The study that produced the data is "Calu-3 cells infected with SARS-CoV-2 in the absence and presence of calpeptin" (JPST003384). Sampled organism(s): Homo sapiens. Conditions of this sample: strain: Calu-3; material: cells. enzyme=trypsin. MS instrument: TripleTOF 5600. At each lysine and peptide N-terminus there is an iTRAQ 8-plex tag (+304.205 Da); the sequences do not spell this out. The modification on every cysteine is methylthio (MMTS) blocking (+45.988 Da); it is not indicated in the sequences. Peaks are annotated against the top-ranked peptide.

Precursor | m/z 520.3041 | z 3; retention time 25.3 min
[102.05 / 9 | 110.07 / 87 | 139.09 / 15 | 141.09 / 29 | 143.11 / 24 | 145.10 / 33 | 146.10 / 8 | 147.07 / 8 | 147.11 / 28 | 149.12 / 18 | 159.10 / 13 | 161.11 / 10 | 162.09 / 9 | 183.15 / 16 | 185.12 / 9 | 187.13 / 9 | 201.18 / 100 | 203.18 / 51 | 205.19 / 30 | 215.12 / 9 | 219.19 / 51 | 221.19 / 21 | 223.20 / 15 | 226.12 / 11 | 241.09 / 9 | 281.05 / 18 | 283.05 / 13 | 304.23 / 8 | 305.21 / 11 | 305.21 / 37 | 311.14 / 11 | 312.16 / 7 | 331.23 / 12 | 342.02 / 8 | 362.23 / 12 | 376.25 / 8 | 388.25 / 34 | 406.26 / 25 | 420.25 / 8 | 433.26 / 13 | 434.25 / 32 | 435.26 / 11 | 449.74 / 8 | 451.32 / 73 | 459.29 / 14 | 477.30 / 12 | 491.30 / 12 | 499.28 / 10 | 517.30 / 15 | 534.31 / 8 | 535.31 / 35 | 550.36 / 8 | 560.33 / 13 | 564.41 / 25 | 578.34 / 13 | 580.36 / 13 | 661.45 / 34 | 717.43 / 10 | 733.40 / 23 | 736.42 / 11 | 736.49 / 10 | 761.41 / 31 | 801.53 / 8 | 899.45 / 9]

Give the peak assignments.
451.32 → y1
564.41 → y2
661.45 → y3
331.23 → y3++
434.25 → b1
535.31 → b2
761.41 → b4
449.74 → b5++
517.30 → b2-H2O
406.26 → a1
102.05 → imm. E
110.07 → imm. H
305.21 → whole tag

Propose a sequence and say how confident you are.
  ETPEHPLK (near certain)

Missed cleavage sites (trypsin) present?
Zero.

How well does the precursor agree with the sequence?
Using the theoretical m/z of 520.3065, one obtains an error of -4.6 ppm.